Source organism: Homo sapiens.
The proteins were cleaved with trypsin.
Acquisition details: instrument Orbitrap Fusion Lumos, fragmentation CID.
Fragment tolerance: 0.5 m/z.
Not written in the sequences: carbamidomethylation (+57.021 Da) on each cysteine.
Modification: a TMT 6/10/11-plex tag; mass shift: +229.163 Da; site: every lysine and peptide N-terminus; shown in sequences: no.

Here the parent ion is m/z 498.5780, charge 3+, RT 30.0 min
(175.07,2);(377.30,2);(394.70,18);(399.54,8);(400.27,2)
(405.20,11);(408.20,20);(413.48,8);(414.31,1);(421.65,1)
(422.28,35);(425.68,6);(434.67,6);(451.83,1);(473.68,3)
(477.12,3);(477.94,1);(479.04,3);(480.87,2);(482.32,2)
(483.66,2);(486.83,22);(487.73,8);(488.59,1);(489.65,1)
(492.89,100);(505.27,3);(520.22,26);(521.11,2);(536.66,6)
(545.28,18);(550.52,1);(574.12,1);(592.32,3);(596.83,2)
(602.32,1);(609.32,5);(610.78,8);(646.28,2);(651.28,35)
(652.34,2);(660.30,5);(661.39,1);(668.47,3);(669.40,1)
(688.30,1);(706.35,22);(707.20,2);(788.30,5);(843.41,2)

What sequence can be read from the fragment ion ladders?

For the precursor at m/z 498.5780 in charge state 3+, the neutral mass is 1492.712 Da.

y ions in order from the C-terminus, measured from water plus a proton (19.018):
y1 175.07: +156.05 = R
y3 405.20: +230.13 = maybe D + D, or E + T, or M + V; order not shown
y4 520.22: +115.02 = D
y5 651.28: +131.06 = M
y6 788.30: +137.02 = H
Delta mass, final y ion to intact peptide (MH+): 705.42 = unidentified residues

b ladder (N-terminus first), start = proton (1.007):
b2 505.27: +504.26 = maybe C(+57.02) + D, or F + Q, or M(+15.99) + Q, after taking off the terminal +229.16; order not shown
b3 592.32: +87.05 = S
b4 706.35: +114.03 = N
b5 843.41: +137.06 = H

The steps fix <504.26>SNHMD<230.13>R, where a mass stands for residues that they leave open.

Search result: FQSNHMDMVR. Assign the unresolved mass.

504.26: (tmt)-FQ, 504.290 by calculation
230.13: MV, 230.109 by calculation
Whole peptide: calculated 1492.712 Da, measured 1492.712.

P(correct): 0.99
Assignments:
175.07 → y1
394.70 → y6++
405.20 → y3
413.48 → b5-H2O++
422.28 → b5++
492.89 → precursor-H2O+++
505.27 → b2
520.22 → y4
521.11 → y4 13C
545.28 → b7++
592.32 → b3
610.78 → b8++
651.28 → y5
652.34 → y5 13C
660.30 → b9++
706.35 → b4
707.20 → b4 13C
788.30 → y6
843.41 → b5